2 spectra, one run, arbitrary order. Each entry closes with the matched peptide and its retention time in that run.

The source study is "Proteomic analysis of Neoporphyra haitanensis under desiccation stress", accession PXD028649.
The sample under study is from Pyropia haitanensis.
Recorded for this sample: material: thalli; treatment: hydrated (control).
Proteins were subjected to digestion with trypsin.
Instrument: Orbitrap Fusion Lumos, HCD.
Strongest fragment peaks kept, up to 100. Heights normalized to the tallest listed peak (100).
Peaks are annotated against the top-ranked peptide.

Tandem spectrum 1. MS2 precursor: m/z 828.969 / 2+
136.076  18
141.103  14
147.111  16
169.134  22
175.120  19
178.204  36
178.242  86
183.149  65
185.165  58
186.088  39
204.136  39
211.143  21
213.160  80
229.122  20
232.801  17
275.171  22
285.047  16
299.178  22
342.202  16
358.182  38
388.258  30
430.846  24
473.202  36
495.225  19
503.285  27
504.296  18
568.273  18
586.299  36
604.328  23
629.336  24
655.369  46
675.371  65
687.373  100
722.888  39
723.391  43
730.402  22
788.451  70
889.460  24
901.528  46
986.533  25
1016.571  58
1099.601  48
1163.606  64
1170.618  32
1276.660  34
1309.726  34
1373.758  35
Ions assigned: 147.111 = y1, 204.136 = y2, 275.171 = y3, 388.258 = y4, 503.285 = y5, 604.328 = y6, 675.371 = y7, 788.451 = y8, 901.528 = y9, 1016.571 = y10, 1163.606 = y11, 1276.660 = y12, 1373.758 = y13, 687.373 = y13 2+, 722.888 = y14 2+, 213.160 = b2, 1099.601 = y11-CH4SO, 655.369 = y13-CH4SO 2+, 185.165 = a2, 183.149 = int. PL-CO, 211.143 = int. PL, 342.202 = int. DLI, 358.182 = int. PLM(ox), 723.391 = y14 2+ isotope
Hits:
#1 LVAPLM(ox)DLIATN(deam)LAGK: very strong
Recorded at 58.9 min

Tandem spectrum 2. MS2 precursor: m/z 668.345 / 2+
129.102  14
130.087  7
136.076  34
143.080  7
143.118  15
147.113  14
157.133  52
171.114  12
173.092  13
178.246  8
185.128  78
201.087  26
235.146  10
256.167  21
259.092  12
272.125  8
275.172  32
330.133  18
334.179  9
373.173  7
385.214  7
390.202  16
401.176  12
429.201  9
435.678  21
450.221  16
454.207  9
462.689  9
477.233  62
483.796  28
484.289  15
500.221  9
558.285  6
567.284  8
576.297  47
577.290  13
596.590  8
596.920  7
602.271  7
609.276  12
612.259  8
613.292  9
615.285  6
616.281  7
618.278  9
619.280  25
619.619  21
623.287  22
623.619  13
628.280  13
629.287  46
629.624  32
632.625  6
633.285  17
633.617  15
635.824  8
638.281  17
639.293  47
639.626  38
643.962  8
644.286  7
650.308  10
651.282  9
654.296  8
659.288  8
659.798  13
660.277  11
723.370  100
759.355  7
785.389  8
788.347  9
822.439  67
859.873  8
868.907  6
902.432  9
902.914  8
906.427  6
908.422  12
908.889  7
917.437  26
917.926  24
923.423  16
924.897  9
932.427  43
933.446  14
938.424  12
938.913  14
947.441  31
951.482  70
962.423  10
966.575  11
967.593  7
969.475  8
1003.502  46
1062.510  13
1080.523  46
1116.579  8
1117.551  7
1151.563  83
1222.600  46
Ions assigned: 147.113 = y1, 275.172 = y3, 390.202 = y4, 477.233 = y5, 576.297 = y6, 723.370 = y7, 822.439 = y8, 951.482 = y9, 1080.523 = y10, 1151.563 = y11, 1222.600 = y12, 185.128 = b2, 256.167 = b3, 385.214 = b4, 129.102 = y1-H2O, 130.087 = y1-NH3, 373.173 = y4-NH3, 558.285 = y6-H2O, 1062.510 = y10-H2O, 567.284 = y11-H2O 2+, 157.133 = a2, 173.092 = int. AE-CO, 201.087 = int. AE, 259.092 = int. EE, 272.125 = int. AAE, 330.133 = int. AEE, 334.179 = int. FVS, 429.201 = int. AEEV
Hits:
#1 IAAEEVFVSDGAK: very strong
Recorded at 30.7 min